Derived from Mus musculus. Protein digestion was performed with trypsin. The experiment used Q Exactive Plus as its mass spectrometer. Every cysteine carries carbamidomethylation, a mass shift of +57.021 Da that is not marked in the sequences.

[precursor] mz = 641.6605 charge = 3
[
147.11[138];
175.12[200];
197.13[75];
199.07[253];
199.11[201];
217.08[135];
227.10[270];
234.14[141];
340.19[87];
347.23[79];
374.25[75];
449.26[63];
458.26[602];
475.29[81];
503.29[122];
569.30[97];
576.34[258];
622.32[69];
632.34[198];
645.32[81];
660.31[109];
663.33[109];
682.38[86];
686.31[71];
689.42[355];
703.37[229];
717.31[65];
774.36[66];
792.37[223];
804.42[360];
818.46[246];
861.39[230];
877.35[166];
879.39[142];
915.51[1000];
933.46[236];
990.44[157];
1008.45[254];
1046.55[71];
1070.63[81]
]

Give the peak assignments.
147.11,y1
234.14,y2
347.23,y3
475.29,y4
576.34,y5
689.42,y6
818.46,y7
915.51,y8
458.26,y8++
663.33,b7
792.37,b8
1008.45,b10
449.26,y8-H2O++
645.32,b7-H2O
774.36,b8-H2O
861.39,b9-H2O
990.44,b10-H2O
199.07,int. SE-H2O
199.11,int. EP-CO
217.08,int. SE
227.10,int. EP
340.19,int. PEL
569.30,int. PELTQ
682.38,int. PELTQL

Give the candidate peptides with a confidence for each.
1. KVSSSSSESEPELTQLSK, probability 90%